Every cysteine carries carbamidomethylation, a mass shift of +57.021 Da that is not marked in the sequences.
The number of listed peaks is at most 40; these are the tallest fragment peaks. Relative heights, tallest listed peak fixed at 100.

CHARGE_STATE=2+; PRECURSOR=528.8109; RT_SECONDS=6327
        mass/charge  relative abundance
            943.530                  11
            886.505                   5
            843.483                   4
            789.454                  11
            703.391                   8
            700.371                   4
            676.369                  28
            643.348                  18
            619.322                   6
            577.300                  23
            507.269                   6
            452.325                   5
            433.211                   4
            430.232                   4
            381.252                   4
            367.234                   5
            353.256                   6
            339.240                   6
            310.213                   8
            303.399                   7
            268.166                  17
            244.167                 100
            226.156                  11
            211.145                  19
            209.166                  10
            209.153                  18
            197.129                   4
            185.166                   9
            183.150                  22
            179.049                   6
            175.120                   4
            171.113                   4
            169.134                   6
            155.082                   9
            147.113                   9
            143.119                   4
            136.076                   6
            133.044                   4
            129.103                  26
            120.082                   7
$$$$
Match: LGPLVFADPK
Estimated confidence: 0.99
Elemental formula: C51H81N11O13; Share of listed intensity explained: 76%; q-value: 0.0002; Measured neutral mass: 1055.607 Da
Marked peaks: y2 (244.167); y6 (676.369); y1-H2O (129.103); y5 (577.300); int(PL-CO) (183.150); int(PL) (211.145); int(PLVFAD) (643.348); b3 (268.166); y7 (789.454); y2-H2O (226.156); y9 (943.530); y1 (147.113); int(GP) (155.082); int(PLV) (310.213); imm. F (120.082); a4 (353.256); y8 (886.505); int(GPLV) (367.234); a2 (143.119); b4 (381.252); int(VFAD) (433.211); b2 (171.113); y4 (430.232)

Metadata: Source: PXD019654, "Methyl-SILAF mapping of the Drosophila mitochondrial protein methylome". The sample was obtained from Drosophila melanogaster. Digestion enzyme: trypsin. Peptides were fragmented with HCD.